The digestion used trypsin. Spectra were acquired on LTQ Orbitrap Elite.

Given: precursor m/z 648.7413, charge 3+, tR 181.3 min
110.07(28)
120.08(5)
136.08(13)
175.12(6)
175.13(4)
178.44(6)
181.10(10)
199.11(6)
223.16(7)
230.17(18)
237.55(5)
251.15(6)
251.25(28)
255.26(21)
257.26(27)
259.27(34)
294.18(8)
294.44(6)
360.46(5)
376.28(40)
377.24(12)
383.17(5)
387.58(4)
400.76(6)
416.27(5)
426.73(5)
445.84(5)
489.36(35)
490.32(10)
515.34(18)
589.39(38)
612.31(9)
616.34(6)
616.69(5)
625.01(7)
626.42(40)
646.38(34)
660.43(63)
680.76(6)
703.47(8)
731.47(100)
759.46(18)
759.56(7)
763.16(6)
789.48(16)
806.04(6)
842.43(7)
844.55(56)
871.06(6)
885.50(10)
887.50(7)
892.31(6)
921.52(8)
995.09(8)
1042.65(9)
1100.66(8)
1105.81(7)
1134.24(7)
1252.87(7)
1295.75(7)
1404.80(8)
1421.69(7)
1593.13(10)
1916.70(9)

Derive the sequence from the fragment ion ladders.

Neutral precursor mass: 1943.202 Da, from m/z 648.7413 at charge 3+.

y ladder, starting at 19.018 for water plus a proton, read from the C-terminus:
y1 376.28: +357.26 = K(+229.16)
y2 489.36: +113.08 = L/I
y3 626.42: +137.06 = H
y4 789.48: +163.06 = Y
y? 1100.66: +311.18 = a gap of unknown composition
Difference between MH+ and the last y ion: 843.55 = a gap of unknown composition

Start at 1.007 (a proton) and follow the b series from the N-terminus:
b1 377.24: +376.23 = F with the terminal +229.16
b2 490.32: +113.08 = L/I
b3 589.39: +99.07 = V
b4 660.43: +71.04 = A
b5 731.47: +71.04 = A
b6 844.55: +113.08 = L/I
b8 1042.65: +198.10 = a gap, perhaps P + T

Between the cleavages of b 1042.65 and y 789.48, by the precursor mass: 113.09 = L/I

So far the sequence reads (+229.16)-FLVAAL(198.10 Da)LYHLK(+229.16), with masses in place of the unread parts. Read L as L or I.

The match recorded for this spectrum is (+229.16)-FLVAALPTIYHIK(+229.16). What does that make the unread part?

- PT: calculated 198.100, observed 198.10
Its calculated mass is 1943.201 Da, and the precursor gives 1943.202.

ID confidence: 99%
Fragment matches: 376.28 y1, 489.36 y2, 626.42 y3, 789.48 y4, 1100.66 y7, 377.24 b1, 490.32 b2, 589.39 b3, 660.43 b4, 731.47 b5, 844.55 b6, 1042.65 b8, 703.47 a5, 181.10 int. PT-18, 199.11 int. PT, 223.16 int. HI-28, 251.15 int. HI, 612.31 int. PTIYH, 110.07 H immonium, 120.08 F immonium, 136.08 Y immonium, 230.17 tag ion